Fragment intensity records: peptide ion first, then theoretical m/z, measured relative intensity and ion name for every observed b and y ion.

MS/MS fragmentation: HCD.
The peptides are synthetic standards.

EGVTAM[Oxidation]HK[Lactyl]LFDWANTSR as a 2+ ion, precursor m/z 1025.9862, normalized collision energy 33
```text
  175.119 → 22 (y1)
  187.071 → 16 (b2)
  262.151 → 10 (y2)
  286.140 → 4 (b3)
  363.199 → 8 (y3)
  458.225 → 6 (b5)
  477.242 → 19 (y4)
  548.279 → 22 (y5)
  723.860 → 28 (y11^2+)
  734.358 → 100 (y6)
  742.319 → 6 (b7)
  849.385 → 38 (y7)
  942.435 → 7 (b8)
  996.453 → 64 (y8)
  1109.537 → 98 (y9)
  1309.654 → 66 (y10)
  1446.712 → 51 (y11)
  1593.748 → 5 (y12)
```

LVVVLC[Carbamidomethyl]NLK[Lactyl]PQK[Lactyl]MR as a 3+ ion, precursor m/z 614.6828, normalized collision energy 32
```text
  175.119 → 14 (y1)
  213.160 → 26 (b2)
  306.159 → 4 (y2)
  312.228 → 11 (b3)
  317.671 → 1 (y4^2+)
  366.197 → 12 (y5^2+)
  411.297 → 10 (b4)
  466.255 → 3 (y6^2+)
  506.276 → 2 (y3)
  524.381 → 2 (b5)
  579.819 → 1 (y8^2+)
  634.334 → 5 (y4)
  731.387 → 100 (y5)
  768.945 → 1 (b12^2+)
  864.979 → 1 (y13^2+)
  931.503 → 7 (y6)
  1044.587 → 2 (y7)
  1158.630 → 2 (y8)
```

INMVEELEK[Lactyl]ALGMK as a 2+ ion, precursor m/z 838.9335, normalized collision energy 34
```text
  147.113 → 16 (y1)
  228.134 → 100 (b2)
  278.153 → 3 (y2)
  335.175 → 23 (y3)
  359.175 → 34 (b3)
  448.259 → 21 (y4)
  458.243 → 3 (b4)
  519.296 → 25 (y5)
  719.412 → 20 (y6)
  848.455 → 17 (y7)
  961.539 → 15 (y8)
  1090.581 → 21 (y9)
  1219.624 → 40 (y10)
  1318.692 → 20 (y11)
  1449.733 → 9 (y12)
  1563.776 → 2 (y13)
```

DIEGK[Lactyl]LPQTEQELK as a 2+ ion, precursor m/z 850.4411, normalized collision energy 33
```text
  147.113 → 12 (y1)
  229.118 → 22 (b2)
  260.197 → 5 (y2)
  358.161 → 8 (b3)
  415.182 → 16 (b4)
  486.753 → 3 (y8^2+)
  517.298 → 6 (y4)
  615.298 → 14 (b5)
  646.341 → 3 (y5)
  728.383 → 2 (b6)
  747.388 → 11 (y6)
  972.500 → 100 (y8)
  1085.584 → 30 (y9)
  1285.700 → 2 (y10)
  1342.721 → 8 (y11)
  1471.764 → 3 (y12)
```

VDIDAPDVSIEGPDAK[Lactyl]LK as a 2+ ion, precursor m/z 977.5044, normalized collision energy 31
```text
  147.113 → 15 (y1)
  215.103 → 33 (b2)
  260.197 → 13 (y2)
  328.187 → 10 (b3)
  443.214 → 33 (b4)
  460.313 → 15 (y3)
  514.251 → 26 (b5)
  531.350 → 26 (y4)
  611.304 → 8 (b6)
  646.377 → 1 (y5)
  720.883 → 37 (y13^2+)
  726.330 → 5 (b7)
  743.430 → 31 (y6)
  756.401 → 10 (y14^2+)
  800.451 → 87 (y7)
  825.399 → 5 (b8)
  904.452 → 1 (b17^2+)
  912.431 → 2 (b9)
  929.494 → 67 (y8)
  1042.578 → 36 (y9)
  1129.610 → 88 (y10)
  1154.558 → 1 (b11)
  1228.678 → 24 (y11)
  1308.632 → 2 (b13)
  1343.705 → 10 (y12)
  1440.758 → 100 (y13)
  1511.795 → 8 (y14)
  1626.822 → 12 (y15)
```

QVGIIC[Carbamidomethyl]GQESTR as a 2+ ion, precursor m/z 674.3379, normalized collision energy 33
```text
  175.119 → 9 (y1)
  228.134 → 18 (b2)
  276.167 → 3 (y2)
  285.156 → 16 (b3)
  363.199 → 9 (y3)
  398.240 → 6 (b4)
  419.180 → 3 (y7^2+)
  475.722 → 3 (y8^2+)
  492.241 → 7 (y4)
  511.324 → 1 (b5)
  620.300 → 4 (y5)
  677.321 → 40 (y6)
  837.352 → 92 (y7)
  950.436 → 94 (y8)
  1063.520 → 12 (y9)
  1120.542 → 100 (y10)
  1219.610 → 5 (y11)
```

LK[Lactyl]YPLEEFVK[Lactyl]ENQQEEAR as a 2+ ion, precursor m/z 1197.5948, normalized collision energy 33
```text
  175.119 → 23 (y1)
  246.156 → 21 (y2)
  314.207 → 100 (b2)
  375.199 → 15 (y3)
  477.271 → 26 (b3)
  504.241 → 16 (y4)
  632.300 → 19 (y5)
  760.358 → 13 (y6)
  874.401 → 34 (y7)
  1003.444 → 40 (y8)
  1203.560 → 89 (y9)
  1302.628 → 41 (y10)
  1449.697 → 43 (y11)
  1578.739 → 26 (y12)
  1707.782 → 20 (y13)
  1820.866 → 17 (y14)
  1917.919 → 51 (y15)
```

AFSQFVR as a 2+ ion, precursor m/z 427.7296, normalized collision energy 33
```text
  175.119 → 36 (y1)
  219.113 → 11 (b2)
  274.187 → 6 (y2)
  306.145 → 1 (b3)
  421.256 → 23 (y3)
  549.314 → 14 (y4)
  636.346 → 100 (y5)
  783.415 → 5 (y6)
```

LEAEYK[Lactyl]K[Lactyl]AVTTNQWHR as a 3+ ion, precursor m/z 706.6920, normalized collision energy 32
```text
  175.119 → 57 (y1)
  243.134 → 100 (b2)
  312.178 → 27 (y2)
  314.171 → 21 (b3)
  421.207 → 4 (y6^2+)
  443.214 → 3 (b4)
  471.731 → 21 (y7^2+)
  498.257 → 22 (y3)
  503.758 → 7 (b7^2+)
  521.265 → 12 (y8^2+)
  556.783 → 15 (y9^2+)
  606.277 → 8 (b5)
  626.316 → 24 (y4)
  656.841 → 20 (y10^2+)
  740.359 → 16 (y5)
  756.900 → 16 (y11^2+)
  806.393 → 8 (b6)
  838.431 → 24 (y12^2+)
  841.406 → 33 (y6)
  902.952 → 9 (y13^2+)
  938.471 → 54 (y14^2+)
  942.454 → 79 (y7)
  1002.992 → 11 (y15^2+)
  1006.509 → 3 (b7)
  1041.522 → 41 (y8)
  1077.546 → 5 (b8)
  1112.560 → 50 (y9)
  1176.615 → 1 (b9)
  1312.676 → 22 (y10)
  1512.792 → 1 (y11)
```

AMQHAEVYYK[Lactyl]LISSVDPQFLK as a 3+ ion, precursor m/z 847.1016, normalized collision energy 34
```text
  147.113 → 17 (y1)
  260.197 → 7 (y2)
  268.166 → 4 (y4^2+)
  407.265 → 14 (y3)
  468.202 → 8 (b4)
  535.324 → 4 (y4)
  539.240 → 14 (b5)
  632.377 → 100 (y5)
  647.300 → 7 (b10^2+)
  668.282 → 19 (b6)
  747.404 → 14 (y6)
  767.350 → 34 (b7)
  846.472 → 6 (y7)
  847.416 → 36 (b14^2+)
  930.414 → 33 (b8)
  933.504 → 18 (y8)
  1020.536 → 43 (y9)
  1093.477 → 34 (b9)
  1133.620 → 14 (y10)
  1246.704 → 6 (y11)
  1293.593 → 18 (b10)
  1406.677 → 8 (b11)
```

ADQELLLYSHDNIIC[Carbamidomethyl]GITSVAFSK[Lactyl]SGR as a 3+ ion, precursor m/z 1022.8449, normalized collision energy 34
```text
  175.119 → 40 (y1)
  187.071 → 11 (b2)
  232.140 → 19 (y2)
  315.130 → 10 (b3)
  319.172 → 12 (y3)
  444.173 → 11 (b4)
  519.289 → 10 (y4)
  557.257 → 16 (b5)
  670.341 → 23 (b6)
  700.328 → 9 (b12^2+)
  753.389 → 45 (y6)
  756.870 → 11 (b13^2+)
  824.426 → 100 (y7)
  923.495 → 23 (y8)
  1010.527 → 48 (y9)
  1111.574 → 83 (y10)
  1281.680 → 30 (y12)
  1399.649 → 28 (b12)
  1512.733 → 26 (b13)
  1625.817 → 18 (b14)
```